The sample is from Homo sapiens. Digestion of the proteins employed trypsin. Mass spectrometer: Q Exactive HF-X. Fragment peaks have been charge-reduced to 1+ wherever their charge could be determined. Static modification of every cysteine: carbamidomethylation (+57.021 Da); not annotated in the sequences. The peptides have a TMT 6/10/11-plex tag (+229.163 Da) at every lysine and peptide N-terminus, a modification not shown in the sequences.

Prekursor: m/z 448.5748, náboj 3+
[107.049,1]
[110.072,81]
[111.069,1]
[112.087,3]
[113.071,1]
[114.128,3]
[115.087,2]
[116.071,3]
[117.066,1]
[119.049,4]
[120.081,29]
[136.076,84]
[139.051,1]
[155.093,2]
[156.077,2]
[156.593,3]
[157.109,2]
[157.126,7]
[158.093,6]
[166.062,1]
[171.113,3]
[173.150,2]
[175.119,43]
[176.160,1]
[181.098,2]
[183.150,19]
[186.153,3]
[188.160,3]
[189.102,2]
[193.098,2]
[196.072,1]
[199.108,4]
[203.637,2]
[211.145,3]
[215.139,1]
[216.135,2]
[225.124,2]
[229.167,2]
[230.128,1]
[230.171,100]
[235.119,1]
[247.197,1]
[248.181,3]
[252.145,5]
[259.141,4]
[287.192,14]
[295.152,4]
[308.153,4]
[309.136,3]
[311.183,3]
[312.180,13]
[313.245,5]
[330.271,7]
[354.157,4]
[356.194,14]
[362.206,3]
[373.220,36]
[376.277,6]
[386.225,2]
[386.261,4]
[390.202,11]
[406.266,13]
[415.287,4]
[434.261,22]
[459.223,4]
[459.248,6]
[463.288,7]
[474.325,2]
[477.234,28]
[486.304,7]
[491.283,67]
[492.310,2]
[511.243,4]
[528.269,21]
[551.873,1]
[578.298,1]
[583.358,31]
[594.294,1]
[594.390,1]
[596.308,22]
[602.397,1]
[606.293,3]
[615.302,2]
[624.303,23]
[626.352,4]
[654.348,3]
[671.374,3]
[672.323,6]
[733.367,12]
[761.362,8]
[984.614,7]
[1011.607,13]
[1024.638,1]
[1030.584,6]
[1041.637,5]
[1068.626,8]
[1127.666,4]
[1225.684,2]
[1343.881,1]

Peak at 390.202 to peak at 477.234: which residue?
That is a gap of 87.032, so it matches serine (S) (residue mass 87.032).

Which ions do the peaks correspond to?
230.171	intact tag
110.072	Imm-H
175.119	y1
373.220	y3
583.358	y5
120.081	Imm-F
477.234	b2
624.303	b3
596.308	a3
356.194	y3-17
733.367	a4
390.202	b1
761.362	b4
486.304	y4
158.093	y1-17
259.141	y2-17
459.223	b2-18
112.087	Imm-R-17
362.206	a1
606.293	b3-18
157.109	y1-18

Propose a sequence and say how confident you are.
CSFHPIPTR
How sure: near certain, 99%

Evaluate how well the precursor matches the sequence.
That is an error of +0.5 ppm, since the calculated m/z is 448.5746.